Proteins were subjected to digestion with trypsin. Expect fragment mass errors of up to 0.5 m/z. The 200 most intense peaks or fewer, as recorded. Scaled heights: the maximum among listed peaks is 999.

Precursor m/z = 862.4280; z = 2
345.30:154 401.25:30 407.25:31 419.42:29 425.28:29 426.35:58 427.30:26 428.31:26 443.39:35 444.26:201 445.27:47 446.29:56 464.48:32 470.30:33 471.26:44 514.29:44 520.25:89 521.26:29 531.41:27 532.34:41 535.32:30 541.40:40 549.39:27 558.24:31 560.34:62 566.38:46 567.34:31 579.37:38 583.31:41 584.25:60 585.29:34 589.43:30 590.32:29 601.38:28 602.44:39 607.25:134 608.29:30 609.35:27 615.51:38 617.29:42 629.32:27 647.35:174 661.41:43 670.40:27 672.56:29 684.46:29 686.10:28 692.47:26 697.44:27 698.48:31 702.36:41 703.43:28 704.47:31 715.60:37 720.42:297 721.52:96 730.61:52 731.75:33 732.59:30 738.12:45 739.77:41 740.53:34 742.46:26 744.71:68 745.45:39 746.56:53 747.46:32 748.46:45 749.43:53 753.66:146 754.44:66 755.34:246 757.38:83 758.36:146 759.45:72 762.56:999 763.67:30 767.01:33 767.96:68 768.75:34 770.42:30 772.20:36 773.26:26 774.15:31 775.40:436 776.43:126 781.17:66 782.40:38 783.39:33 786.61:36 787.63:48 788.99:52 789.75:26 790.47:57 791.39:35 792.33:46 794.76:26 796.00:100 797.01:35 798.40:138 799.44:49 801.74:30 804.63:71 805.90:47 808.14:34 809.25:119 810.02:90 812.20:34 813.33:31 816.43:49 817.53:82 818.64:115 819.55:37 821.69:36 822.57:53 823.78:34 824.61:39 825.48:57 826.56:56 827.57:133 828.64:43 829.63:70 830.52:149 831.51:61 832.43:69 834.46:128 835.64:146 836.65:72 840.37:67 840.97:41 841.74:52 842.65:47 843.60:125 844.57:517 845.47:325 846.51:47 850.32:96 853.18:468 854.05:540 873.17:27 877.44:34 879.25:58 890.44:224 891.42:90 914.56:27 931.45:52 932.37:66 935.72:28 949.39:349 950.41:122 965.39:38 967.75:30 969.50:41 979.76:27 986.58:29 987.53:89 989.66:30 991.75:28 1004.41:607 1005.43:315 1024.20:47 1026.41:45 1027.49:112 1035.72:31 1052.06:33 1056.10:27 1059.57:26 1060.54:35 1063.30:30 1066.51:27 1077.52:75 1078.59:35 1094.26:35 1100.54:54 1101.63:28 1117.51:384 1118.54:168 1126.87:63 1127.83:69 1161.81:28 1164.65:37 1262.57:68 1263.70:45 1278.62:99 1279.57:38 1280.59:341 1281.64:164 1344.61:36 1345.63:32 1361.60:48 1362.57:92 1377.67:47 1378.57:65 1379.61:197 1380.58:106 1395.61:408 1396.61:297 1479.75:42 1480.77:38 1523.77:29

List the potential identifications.
SLKDYLNDQSNTPTK
ID confidence: 0.99
Competing matches: none found

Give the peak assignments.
[(762.56, "y13²⁺"), (1004.41, "y9"), (853.18, "precursor-H2O²⁺"), (775.40, "y7"), (1395.61, "y12"), (1117.51, "y10"), (949.39, "b8"), (1280.59, "y11"), (1005.43, "y9 M+1"), (720.42, "b6"), (1396.61, "y12 M+1"), (890.44, "y8"), (444.26, "b4"), (1379.61, "b12"), (647.35, "y6"), (1118.54, "y10 M+1"), (1281.64, "y11 M+1"), (345.30, "y3"), (758.36, "y7-NH3"), (607.25, "b5"), (834.46, "b7"), (776.43, "y7 M+1"), (950.41, "b8 M+1"), (1380.58, "b12 M+1"), (1278.62, "b11"), (721.52, "b6 M+1"), (1362.57, "b12-NH3"), (891.42, "y8 M+1"), (987.53, "y9-NH3"), (757.38, "y7-H2O"), (1077.52, "b9"), (759.45, "y7-NH3 M+1"), (1262.57, "y11-H2O"), (560.34, "y5"), (446.29, "y4"), (1100.54, "y10-NH3"), (931.45, "b8-H2O"), (816.43, "b7-H2O"), (1361.60, "b12-H2O"), (1377.67, "y12-H2O"), (445.27, "b4 M+1"), (1263.70, "y11-H2O M+1"), (702.36, "b6-H2O"), (1279.57, "b11 M+1"), (1078.59, "b9 M+1"), (608.29, "b5 M+1"), (1523.77, "y13"), (1101.63, "y10-NH3 M+1"), (629.32, "y6-H2O")]